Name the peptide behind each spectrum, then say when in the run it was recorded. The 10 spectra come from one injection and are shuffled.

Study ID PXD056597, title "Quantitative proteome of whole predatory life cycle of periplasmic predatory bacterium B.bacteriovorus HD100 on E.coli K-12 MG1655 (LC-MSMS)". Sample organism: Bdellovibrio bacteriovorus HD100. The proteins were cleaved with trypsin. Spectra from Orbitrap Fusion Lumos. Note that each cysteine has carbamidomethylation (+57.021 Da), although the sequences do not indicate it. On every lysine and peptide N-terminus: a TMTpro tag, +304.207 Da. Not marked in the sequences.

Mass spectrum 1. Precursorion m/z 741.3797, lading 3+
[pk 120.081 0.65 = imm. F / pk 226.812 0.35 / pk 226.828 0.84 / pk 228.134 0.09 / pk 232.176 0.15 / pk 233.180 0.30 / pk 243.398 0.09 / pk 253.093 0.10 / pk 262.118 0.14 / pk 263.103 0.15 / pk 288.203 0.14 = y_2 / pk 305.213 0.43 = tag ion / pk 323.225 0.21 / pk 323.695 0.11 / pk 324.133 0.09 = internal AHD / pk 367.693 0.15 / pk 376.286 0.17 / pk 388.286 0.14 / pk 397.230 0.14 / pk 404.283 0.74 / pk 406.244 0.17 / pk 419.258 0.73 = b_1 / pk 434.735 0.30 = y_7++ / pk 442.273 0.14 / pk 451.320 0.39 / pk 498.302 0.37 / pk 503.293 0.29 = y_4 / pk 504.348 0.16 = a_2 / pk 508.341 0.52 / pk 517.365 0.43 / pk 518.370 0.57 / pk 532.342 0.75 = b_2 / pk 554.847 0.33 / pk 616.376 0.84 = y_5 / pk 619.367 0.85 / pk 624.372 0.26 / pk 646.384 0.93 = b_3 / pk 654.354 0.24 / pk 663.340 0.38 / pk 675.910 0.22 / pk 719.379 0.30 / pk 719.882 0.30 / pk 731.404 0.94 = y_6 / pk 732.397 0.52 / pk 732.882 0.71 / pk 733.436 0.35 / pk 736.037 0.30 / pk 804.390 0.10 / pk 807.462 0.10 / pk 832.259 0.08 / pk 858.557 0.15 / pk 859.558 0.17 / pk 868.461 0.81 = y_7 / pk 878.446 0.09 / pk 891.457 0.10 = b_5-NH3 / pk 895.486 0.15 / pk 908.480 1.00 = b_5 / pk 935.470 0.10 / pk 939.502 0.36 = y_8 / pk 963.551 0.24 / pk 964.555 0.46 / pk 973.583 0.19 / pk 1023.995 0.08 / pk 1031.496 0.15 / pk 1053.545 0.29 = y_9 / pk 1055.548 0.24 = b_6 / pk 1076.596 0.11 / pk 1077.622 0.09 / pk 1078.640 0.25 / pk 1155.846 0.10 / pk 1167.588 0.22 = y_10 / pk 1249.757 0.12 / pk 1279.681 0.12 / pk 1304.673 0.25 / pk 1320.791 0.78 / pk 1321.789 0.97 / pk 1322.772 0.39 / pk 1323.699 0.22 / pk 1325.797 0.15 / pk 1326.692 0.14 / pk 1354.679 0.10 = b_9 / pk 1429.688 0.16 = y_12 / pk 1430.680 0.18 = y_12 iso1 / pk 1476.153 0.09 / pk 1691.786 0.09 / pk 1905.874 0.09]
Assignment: NINFDFNNAHDLNTLR (prob. 99%)
Retention time: 70.4 min

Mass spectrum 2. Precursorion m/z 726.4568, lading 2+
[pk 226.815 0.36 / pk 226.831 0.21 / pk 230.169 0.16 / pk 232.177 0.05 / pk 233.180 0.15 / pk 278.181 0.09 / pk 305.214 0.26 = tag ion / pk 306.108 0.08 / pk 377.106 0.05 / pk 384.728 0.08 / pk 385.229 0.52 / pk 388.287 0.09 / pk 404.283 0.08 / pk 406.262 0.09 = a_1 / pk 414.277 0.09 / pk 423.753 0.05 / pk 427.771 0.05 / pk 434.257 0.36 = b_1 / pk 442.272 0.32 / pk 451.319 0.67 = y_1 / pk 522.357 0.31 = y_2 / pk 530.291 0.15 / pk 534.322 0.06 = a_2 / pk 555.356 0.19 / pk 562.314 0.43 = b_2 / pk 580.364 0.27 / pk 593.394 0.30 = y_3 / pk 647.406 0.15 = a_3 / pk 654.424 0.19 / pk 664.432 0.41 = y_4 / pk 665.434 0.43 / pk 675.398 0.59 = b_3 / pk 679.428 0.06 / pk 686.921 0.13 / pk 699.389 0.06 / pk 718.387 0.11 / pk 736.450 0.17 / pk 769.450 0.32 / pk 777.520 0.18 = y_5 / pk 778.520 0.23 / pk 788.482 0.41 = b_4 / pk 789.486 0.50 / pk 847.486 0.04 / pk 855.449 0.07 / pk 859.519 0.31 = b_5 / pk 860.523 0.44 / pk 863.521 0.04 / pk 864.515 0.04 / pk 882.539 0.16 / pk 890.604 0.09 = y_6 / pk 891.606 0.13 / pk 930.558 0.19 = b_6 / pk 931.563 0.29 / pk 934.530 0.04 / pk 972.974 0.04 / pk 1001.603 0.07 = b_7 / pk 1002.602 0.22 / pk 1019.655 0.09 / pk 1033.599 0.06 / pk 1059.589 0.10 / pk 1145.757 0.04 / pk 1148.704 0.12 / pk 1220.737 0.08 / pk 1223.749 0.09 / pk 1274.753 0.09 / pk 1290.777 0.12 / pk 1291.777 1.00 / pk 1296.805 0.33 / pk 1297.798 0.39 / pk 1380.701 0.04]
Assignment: EQLIAAAK (prob. 99%)
Retention time: 60.0 min

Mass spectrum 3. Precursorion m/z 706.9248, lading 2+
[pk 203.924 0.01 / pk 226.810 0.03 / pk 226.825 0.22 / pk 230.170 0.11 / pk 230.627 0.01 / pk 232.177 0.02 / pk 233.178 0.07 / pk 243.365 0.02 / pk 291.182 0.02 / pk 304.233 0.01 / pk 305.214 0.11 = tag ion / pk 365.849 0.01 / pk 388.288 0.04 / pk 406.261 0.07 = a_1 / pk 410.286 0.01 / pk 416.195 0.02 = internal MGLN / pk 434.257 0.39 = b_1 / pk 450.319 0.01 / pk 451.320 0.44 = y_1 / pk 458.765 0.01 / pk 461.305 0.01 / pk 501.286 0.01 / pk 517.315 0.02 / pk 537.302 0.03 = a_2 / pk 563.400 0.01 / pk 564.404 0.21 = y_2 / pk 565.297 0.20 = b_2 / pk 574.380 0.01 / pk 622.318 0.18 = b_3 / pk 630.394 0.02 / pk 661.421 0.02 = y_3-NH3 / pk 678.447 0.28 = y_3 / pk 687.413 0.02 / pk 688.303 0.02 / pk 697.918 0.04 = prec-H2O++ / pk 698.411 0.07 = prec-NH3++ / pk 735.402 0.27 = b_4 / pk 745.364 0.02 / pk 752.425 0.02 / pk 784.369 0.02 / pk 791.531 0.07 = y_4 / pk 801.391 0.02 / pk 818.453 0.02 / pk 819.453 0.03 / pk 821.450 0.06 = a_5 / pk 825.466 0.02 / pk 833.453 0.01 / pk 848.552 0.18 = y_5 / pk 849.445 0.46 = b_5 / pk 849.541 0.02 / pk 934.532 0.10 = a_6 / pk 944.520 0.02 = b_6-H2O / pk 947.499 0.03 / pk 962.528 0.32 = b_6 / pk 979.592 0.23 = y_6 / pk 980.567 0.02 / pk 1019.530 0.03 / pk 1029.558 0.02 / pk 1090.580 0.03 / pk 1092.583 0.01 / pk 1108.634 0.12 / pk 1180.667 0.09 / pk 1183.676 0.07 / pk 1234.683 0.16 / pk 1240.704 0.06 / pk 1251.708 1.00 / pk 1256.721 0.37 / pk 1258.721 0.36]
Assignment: EMGLNIK (prob. 99%)
Retention time: 64.5 min

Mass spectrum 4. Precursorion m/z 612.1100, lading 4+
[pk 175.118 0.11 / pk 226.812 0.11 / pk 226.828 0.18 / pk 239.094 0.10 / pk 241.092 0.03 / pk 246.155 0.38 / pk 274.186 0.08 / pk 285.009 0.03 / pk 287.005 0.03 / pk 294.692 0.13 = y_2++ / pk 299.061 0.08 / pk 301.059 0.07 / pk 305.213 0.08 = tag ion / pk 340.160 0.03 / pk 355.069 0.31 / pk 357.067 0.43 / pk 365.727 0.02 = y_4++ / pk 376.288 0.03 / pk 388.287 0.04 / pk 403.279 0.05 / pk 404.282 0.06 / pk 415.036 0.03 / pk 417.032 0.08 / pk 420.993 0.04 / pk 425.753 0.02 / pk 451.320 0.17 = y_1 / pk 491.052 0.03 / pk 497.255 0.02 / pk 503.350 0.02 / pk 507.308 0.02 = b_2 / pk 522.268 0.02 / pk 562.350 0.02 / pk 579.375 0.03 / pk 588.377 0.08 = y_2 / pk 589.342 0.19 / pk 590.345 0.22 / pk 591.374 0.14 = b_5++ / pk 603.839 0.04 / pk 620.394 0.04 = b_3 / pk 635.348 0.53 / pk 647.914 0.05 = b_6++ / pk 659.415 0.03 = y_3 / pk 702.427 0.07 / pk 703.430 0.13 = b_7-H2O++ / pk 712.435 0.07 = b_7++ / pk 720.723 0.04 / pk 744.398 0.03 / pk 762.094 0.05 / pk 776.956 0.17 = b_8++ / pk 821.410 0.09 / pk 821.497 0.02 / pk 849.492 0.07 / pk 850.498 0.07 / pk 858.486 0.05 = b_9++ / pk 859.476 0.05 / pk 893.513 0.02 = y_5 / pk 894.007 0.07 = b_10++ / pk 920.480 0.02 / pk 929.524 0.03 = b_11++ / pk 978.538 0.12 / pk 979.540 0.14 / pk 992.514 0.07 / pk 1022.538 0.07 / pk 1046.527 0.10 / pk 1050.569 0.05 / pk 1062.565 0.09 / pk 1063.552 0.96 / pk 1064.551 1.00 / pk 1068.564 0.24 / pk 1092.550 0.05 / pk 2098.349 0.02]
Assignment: TTIEKIEEYAAHK (prob. 99%)
Likely interfering peptide: VADLFEAR/2 at m/z 612.85, with y_1 175.118, y_2 246.155, y_4 522.268, b_3 590.345, y_5 635.348, y_7 821.410, b_5 850.498, b_6 979.540
Retention time: 73.0 min

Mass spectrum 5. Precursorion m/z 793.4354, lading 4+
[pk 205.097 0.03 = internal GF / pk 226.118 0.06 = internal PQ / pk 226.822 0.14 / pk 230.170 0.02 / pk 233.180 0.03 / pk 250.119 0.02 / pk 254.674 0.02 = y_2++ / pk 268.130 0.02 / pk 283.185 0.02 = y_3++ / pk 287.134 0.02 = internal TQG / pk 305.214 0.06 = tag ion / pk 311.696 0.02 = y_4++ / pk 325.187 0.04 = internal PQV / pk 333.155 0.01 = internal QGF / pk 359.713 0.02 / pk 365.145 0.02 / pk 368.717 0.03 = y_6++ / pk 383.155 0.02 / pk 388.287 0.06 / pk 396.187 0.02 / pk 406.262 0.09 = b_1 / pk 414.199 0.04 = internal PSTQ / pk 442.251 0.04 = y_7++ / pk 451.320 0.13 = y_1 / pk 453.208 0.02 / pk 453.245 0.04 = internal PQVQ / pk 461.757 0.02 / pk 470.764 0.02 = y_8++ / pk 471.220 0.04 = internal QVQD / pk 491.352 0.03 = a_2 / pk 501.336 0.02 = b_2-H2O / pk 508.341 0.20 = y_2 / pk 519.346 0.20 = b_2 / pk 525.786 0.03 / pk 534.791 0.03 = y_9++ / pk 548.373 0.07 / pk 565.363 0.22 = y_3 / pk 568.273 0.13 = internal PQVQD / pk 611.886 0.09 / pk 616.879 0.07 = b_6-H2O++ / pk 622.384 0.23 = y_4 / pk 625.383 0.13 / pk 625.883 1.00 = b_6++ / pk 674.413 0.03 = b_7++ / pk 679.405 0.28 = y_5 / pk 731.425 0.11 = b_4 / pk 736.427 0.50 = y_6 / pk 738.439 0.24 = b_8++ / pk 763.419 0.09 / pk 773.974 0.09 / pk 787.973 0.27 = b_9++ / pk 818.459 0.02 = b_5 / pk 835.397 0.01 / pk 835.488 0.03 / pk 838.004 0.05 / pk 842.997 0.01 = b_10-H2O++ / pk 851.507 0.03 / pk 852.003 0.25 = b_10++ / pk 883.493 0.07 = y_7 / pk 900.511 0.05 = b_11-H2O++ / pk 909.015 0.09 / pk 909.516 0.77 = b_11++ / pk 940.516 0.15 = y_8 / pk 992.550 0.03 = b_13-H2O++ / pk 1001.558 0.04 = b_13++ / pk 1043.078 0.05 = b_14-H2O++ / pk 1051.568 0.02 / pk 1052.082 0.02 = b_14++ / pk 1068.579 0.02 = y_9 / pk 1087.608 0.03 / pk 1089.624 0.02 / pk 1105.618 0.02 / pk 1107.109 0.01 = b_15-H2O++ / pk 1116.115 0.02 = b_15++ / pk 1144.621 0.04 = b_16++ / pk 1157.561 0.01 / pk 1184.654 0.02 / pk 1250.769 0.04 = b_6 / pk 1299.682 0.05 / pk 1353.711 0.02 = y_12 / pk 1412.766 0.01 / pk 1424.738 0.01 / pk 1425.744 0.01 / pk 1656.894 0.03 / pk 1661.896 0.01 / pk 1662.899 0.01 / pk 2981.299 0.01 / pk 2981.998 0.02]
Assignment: TIPDSKPQVQDPSTQGFGGGGGK (prob. 99%)
Retention time: 58.6 min

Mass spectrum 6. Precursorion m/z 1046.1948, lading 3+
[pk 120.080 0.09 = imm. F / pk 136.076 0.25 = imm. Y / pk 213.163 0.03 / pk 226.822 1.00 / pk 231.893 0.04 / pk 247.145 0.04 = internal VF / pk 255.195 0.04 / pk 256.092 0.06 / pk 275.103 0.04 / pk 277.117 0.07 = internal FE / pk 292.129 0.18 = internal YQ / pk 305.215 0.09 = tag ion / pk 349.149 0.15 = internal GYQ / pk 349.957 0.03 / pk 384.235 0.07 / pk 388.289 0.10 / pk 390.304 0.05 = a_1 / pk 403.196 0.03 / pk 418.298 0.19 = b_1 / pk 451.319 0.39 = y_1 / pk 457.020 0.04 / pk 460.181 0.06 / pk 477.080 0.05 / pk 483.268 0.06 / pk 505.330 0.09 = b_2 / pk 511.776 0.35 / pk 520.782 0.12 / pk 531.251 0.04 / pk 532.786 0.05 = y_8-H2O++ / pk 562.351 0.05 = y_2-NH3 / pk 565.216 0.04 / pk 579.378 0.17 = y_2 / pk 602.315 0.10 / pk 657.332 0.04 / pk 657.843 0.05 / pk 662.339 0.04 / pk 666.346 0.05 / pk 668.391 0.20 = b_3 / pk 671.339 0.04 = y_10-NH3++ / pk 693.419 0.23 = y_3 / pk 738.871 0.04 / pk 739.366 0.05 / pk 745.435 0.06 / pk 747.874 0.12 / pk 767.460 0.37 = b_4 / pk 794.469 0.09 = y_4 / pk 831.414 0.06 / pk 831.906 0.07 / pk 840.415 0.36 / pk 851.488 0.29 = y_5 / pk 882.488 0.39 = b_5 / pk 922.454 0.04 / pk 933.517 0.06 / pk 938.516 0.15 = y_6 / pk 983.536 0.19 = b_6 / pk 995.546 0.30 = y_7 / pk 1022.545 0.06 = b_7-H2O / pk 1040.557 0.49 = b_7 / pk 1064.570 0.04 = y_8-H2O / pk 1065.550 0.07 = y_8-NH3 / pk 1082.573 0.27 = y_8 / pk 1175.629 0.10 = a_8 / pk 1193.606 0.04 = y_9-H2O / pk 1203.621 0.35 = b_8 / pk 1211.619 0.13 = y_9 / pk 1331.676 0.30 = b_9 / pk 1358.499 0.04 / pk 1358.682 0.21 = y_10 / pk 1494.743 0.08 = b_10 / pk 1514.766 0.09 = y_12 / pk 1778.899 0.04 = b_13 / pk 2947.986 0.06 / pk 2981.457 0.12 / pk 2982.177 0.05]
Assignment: ISYVDTGYQYQGVFESGSGTNQK (prob. 99%)
Retention time: 74.2 min

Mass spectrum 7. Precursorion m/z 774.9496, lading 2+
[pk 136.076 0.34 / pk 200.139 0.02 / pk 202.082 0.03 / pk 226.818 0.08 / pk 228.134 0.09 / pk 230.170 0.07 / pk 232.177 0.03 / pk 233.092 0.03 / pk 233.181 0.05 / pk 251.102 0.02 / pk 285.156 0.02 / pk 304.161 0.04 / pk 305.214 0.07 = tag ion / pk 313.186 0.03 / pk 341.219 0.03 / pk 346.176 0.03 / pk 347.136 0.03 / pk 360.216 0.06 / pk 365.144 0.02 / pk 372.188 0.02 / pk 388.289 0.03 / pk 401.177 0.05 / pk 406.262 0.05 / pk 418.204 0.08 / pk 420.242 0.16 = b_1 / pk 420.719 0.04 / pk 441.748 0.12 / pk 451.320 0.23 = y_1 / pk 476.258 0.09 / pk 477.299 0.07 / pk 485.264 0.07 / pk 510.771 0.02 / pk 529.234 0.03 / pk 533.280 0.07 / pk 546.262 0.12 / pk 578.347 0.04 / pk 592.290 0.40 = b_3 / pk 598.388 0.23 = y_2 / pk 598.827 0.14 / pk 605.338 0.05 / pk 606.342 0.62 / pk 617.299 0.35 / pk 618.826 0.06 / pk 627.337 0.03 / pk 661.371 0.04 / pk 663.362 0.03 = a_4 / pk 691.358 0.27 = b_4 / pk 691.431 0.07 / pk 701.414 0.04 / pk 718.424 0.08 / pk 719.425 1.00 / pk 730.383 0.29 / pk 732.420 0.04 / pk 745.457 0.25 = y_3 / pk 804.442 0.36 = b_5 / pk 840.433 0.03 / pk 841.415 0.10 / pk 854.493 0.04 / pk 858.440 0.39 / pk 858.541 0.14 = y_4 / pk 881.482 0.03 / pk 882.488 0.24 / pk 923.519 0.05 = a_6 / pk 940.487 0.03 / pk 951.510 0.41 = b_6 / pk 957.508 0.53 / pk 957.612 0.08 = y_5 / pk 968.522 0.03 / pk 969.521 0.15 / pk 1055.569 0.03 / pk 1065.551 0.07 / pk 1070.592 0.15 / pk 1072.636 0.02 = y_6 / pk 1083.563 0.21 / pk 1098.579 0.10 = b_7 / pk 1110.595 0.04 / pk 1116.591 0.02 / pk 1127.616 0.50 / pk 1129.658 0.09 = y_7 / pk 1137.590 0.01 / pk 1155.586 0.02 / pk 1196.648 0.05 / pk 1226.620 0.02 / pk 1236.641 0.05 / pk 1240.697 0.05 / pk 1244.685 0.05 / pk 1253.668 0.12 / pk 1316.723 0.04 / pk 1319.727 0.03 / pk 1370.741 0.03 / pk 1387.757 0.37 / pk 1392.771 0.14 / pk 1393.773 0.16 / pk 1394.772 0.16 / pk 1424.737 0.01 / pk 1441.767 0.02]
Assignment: DGDVLFFK (prob. 99%)
Likely interfering peptide: TAELYSNLGIVQLAQNER/3 at m/z 775.09, with y_2 304.161, y_3 418.204, b_2 477.299, y_4 546.262, b_3 606.342, y_5 617.299, b_4 719.425, y_6 730.383, y_7 858.440, b_5 882.488, y_8 957.508, b_6 969.521, y_9 1070.592, b_7 1083.563, y_10 1127.616, b_8 1196.648, y_11 1240.697, b_9 1253.668, y_13 1441.767
Retention time: 81.7 min

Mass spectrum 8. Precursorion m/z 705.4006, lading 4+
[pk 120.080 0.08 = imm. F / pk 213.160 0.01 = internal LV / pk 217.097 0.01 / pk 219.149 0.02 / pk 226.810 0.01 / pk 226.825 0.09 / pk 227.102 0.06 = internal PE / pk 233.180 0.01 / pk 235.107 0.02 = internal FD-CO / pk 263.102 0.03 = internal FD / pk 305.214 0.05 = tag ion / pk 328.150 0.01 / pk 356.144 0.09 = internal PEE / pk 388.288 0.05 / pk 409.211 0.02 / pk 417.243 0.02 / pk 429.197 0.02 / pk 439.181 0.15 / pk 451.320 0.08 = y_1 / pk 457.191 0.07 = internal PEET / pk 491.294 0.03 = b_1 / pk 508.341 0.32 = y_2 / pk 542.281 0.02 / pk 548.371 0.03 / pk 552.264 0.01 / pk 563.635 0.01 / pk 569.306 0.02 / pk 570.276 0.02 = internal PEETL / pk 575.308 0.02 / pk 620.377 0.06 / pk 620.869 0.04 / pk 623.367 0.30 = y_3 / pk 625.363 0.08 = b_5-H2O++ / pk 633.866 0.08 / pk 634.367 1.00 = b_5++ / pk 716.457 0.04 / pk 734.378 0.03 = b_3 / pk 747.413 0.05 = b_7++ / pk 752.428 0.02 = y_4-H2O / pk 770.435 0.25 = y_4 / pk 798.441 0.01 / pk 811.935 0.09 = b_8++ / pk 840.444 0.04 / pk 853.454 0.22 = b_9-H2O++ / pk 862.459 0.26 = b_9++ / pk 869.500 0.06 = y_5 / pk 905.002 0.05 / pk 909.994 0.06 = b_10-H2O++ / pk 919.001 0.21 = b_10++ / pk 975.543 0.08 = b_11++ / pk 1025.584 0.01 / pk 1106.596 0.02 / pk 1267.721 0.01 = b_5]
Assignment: WENTKPEETLLVFDGK (prob. 99%)
Retention time: 83.6 min

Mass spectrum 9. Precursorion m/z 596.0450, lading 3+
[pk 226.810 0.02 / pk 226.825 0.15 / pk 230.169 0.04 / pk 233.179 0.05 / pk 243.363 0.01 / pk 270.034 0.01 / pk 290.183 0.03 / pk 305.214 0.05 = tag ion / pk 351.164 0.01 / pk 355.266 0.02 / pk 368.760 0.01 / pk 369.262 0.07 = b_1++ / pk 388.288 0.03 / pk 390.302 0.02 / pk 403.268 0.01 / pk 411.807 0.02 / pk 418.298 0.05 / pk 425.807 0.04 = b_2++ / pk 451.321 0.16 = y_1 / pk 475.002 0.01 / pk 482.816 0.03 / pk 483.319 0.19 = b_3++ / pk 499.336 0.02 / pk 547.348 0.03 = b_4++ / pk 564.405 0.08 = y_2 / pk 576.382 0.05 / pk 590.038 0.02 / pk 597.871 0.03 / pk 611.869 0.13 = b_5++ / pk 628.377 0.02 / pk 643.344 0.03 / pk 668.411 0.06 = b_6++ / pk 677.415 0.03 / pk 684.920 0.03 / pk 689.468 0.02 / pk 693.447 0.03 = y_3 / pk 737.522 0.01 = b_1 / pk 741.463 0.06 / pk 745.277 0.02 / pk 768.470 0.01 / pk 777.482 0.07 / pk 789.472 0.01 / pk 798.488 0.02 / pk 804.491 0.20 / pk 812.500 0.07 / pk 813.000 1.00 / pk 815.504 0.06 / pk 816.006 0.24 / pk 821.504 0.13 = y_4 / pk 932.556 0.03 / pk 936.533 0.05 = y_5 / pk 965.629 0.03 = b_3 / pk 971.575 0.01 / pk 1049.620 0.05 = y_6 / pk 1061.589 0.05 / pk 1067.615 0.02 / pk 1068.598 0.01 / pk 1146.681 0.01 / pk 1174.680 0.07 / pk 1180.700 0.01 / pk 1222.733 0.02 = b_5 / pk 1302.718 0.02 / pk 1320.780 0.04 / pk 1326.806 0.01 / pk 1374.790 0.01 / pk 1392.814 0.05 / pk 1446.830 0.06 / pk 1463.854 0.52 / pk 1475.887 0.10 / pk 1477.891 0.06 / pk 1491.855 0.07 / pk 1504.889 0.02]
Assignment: KIDQEIK (prob. 99%)
Retention time: 52.1 min

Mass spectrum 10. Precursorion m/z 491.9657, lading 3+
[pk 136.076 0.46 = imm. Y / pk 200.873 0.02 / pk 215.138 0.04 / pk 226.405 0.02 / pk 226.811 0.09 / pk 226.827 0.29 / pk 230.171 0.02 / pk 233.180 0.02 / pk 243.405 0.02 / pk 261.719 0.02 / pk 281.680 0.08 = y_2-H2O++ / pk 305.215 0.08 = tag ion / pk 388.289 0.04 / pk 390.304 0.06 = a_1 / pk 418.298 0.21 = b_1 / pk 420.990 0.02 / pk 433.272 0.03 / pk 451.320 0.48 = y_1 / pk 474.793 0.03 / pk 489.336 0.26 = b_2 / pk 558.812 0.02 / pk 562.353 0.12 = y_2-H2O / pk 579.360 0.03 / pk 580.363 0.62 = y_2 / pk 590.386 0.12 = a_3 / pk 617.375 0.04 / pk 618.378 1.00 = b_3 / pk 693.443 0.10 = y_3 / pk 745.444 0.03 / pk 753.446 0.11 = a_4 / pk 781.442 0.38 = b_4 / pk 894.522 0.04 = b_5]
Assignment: LAEYLEK (prob. 99%)
Retention time: 73.4 min